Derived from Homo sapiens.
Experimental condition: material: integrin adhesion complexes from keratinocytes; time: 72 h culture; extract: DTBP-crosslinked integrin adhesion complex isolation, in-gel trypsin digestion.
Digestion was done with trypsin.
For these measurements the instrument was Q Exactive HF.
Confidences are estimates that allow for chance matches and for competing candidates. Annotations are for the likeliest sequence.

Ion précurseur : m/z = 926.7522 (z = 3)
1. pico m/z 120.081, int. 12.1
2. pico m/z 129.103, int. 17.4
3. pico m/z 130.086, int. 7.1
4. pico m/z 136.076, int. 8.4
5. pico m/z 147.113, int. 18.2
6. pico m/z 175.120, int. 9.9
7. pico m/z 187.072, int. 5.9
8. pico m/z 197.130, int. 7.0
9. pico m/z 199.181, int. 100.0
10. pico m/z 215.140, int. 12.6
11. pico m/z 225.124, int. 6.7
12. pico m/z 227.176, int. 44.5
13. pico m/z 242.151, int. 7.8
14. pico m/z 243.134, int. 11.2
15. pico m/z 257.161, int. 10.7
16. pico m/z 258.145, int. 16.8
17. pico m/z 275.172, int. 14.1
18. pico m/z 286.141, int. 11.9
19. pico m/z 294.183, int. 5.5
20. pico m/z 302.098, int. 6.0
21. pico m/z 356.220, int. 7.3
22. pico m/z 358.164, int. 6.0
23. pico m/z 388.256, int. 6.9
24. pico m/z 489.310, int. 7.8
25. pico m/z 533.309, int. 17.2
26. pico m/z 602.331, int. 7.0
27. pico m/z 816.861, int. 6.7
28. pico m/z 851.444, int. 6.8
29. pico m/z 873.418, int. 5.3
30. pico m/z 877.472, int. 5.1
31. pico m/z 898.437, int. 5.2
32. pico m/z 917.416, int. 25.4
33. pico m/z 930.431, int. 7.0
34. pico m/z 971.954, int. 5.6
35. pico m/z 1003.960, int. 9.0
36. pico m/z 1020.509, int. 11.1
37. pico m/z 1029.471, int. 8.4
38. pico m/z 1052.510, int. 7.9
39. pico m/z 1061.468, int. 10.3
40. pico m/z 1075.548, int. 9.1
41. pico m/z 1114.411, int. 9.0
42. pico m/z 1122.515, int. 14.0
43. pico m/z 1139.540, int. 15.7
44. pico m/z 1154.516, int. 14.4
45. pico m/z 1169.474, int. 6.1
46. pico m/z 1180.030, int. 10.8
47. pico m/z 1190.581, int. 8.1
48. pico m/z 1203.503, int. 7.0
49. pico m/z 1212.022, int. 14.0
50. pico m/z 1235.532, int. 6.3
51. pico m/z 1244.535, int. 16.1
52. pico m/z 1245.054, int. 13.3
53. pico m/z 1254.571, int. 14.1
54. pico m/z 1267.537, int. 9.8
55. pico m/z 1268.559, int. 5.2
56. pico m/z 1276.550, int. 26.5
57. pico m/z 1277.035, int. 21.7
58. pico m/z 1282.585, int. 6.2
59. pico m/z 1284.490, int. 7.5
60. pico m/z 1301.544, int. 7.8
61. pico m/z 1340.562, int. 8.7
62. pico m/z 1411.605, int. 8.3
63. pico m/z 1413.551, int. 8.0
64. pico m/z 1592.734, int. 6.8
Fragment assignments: 147.113 = y1; 275.172 = y2; 388.256 = y3; 489.310 = y4; 851.444 = y7; 1052.510 = y9; 1139.540 = y10; 1254.571 = y11; 816.861 = y15++; 873.418 = y16++; 930.431 = y17++; 1003.960 = y18++; 1061.468 = y19++; 1154.516 = y21++; 1212.022 = y22++; 1276.550 = y23++; 227.176 = b2; 356.220 = b3; 1340.562 = b12; 1411.605 = b13; 129.103 = y1-H2O; 130.086 = y1-NH3; 257.161 = y2-H2O; 258.145 = y2-NH3; 1075.548 = y10-CH4SO; 1122.515 = y10-NH3; 1029.471 = y19-CH4SO++; 1180.030 = y22-CH4SO++; 1203.503 = y22-NH3++; 1267.537 = y23-H2O++; 199.181 = a2; 187.072 = int GE; 197.130 = int TI-H2O; 215.140 = int TI; 225.124 = int LE-H2O; 242.151 = int IQ; 243.134 = int LE; 302.098 = int EDG; 358.164 = int LED; 120.081 = F immonium
Possible peptides:
1. LLEDGEDFNLGDALDSSNSM(+15.99)QTIQK plus a sodium ion in place of a proton (+21.982 Da), site not determined, 0.90
From protein: Keratin, type I cytoskeletal 18 (KRT18, P05783); Position in protein: 383-407; Taxon: Homo sapiens